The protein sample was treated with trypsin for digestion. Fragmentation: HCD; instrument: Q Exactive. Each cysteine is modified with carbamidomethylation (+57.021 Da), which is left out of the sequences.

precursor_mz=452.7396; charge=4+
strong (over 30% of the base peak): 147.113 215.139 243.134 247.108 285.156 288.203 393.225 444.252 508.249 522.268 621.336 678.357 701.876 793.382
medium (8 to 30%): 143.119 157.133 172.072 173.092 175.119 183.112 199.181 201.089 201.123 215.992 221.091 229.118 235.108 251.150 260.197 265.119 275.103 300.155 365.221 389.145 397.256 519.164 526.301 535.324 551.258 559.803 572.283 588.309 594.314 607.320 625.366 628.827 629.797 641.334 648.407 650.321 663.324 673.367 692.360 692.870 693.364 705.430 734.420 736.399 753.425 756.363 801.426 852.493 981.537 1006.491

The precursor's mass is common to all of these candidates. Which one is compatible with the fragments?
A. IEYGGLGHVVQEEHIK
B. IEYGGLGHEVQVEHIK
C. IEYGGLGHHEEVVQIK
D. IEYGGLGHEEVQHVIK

IEYGGLGHEVQVEHIK, listed as B.

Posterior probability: 0.99
Ion assignments:
147.113,y1
260.197,y2
397.256,y3
526.301,y4
625.366,y5
753.425,y6
852.493,y7
981.537,y8
559.803,y9++
588.309,y10++
673.367,y12++
701.876,y13++
243.134,b2
736.399,y6-NH3
692.870,y13-H2O++
693.364,y13-NH3++
215.139,a2
285.156,int. GGLG